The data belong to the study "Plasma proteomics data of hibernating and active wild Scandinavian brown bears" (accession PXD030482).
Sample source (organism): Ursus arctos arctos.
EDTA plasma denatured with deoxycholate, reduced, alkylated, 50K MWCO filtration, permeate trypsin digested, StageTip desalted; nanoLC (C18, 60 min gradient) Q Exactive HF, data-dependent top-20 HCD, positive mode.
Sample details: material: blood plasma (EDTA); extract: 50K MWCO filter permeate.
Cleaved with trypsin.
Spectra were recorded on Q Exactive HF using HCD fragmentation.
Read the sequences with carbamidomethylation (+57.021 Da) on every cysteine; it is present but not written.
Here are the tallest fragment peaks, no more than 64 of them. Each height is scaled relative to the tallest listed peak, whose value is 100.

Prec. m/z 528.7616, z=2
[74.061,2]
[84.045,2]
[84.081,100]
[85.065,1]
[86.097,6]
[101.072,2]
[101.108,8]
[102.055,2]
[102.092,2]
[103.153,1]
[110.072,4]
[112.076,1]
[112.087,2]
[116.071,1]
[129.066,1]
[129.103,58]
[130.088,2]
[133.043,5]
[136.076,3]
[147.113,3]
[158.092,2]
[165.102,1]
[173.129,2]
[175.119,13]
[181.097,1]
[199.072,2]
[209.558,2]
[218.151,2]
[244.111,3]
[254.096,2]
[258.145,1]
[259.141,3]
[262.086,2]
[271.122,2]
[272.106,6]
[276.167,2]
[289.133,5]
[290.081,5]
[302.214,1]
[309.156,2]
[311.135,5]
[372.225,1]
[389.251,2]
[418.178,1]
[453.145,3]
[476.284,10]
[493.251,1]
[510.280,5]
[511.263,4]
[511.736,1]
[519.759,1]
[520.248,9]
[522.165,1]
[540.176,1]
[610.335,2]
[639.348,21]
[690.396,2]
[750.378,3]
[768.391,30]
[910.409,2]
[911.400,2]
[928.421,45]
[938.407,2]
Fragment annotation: [(175.119, "y1"), (276.167, "y2"), (389.251, "y3"), (476.284, "y4"), (639.348, "y5"), (768.391, "y6"), (928.421, "y7"), (289.133, "b2"), (418.178, "b3"), (158.092, "y1-NH3"), (259.141, "y2-NH3"), (372.225, "y3-NH3"), (750.378, "y6-H2O"), (910.409, "y7-H2O"), (911.400, "y7-NH3"), (271.122, "b2-H2O"), (272.106, "b2-NH3"), (101.108, "a1"), (519.759, "precursor-H2O²⁺"), (520.248, "precursor-NH3²⁺"), (262.086, "internal CE-CO"), (290.081, "internal CE"), (453.145, "internal CEY"), (540.176, "internal CEYS"), (74.061, "imm T"), (84.045, "imm E-H2O"), (84.081, "imm K-NH3"), (86.097, "imm L/I"), (102.055, "imm E"), (112.087, "imm R-NH3"), (133.043, "imm C(cam)"), (136.076, "imm Y")]
Suggested sequence: KCEYSLTR
Assignment confidence: 0.99
Elemental formula: C44H73N13O15S
Error: +1.6 ppm
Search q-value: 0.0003
Observed mass: 1055.509 Da